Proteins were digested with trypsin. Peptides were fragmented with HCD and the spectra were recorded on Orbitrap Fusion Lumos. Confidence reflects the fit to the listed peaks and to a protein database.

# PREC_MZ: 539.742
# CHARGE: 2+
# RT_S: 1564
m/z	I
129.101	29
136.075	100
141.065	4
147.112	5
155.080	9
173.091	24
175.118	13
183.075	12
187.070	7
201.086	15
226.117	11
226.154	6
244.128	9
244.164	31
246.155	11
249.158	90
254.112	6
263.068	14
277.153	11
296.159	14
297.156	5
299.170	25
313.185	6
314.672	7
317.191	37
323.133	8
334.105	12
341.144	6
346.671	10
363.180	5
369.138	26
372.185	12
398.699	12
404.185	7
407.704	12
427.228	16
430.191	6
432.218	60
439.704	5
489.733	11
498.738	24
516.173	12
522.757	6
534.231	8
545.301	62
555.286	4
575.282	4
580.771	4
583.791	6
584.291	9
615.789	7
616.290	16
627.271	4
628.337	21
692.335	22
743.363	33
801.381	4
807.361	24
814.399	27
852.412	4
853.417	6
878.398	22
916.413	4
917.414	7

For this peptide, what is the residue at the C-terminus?
Arginine, i.e. R.

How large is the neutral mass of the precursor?
Using (m/z − 1.00728) × 2, the mass is 1077.469 Da.

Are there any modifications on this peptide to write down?
Yes, record oxidation on M5.

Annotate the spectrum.
175.118 → y1 +R
246.155 → y2 +A
317.191 → y3 +A
432.218 → y4 +D
545.301 → y5 +L
692.335 → y6 +M(ox)
346.671 → y6²⁺
807.361 → y7 +D
404.185 → y7²⁺
878.398 → y8 +A
439.704 → y8²⁺
201.086 → b2 +EA
628.337 → y6-CH4SO
314.672 → y6-CH4SO²⁺
743.363 → y7-CH4SO
372.185 → y7-CH4SO²⁺
814.399 → y8-CH4SO
407.704 → y8-CH4SO²⁺
183.075 → b2-H2O
254.112 → b3-H2O
369.138 → b4-H2O
516.173 → b5-H2O
173.091 → a2
244.128 → a3
334.105 → int. ADM(ox)

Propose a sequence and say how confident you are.
EAADM(ox)LDAAR
Reliability: confident, 99%
Lower-ranked matches: none found